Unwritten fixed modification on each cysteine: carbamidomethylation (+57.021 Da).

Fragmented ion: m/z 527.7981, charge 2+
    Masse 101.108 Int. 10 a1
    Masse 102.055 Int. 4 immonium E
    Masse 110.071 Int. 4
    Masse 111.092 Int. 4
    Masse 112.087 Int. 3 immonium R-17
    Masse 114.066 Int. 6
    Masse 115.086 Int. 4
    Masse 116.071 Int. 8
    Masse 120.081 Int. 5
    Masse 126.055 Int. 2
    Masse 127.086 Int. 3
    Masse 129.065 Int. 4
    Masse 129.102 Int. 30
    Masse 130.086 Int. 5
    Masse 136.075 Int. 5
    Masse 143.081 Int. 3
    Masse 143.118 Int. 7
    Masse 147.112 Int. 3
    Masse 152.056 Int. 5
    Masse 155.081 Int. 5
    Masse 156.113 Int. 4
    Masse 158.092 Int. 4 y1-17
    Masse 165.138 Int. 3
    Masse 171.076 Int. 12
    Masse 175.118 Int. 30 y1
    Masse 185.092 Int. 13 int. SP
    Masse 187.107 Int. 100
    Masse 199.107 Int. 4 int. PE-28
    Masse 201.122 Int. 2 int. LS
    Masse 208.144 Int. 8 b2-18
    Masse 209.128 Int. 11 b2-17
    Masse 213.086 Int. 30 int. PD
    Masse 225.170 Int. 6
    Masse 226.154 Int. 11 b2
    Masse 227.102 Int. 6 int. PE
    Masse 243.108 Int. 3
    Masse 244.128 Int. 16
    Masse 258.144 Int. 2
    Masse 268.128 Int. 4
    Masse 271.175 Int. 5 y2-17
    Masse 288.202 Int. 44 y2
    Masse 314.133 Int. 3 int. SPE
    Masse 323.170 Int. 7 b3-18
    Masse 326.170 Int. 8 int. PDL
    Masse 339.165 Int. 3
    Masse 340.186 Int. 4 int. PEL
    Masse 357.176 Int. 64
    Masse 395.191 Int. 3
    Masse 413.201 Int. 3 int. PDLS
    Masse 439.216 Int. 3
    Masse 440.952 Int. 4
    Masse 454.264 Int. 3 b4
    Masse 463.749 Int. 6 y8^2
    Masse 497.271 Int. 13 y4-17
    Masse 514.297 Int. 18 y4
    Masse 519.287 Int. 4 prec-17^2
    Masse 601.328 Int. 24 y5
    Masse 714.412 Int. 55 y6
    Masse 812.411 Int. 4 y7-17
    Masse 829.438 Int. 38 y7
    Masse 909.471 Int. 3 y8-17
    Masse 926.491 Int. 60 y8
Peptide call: KPDLSPELR
Conf.: 0.99
Modifications: none
Chemical formula: C46H79N13O15
Precursor error: -0.2 ppm
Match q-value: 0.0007
From protein: Alpha-1-acid glycoprotein (Orm1, P02764)
Organism: Rattus norvegicus
Observed mass: 1053.582 Da
Order taken from the database: P6-E7

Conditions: Source species: Rattus norvegicus. Sample details: method: nanoLC-MS/MS, data-dependent acquisition, label-free. Proteins were proteolysed with trypsin.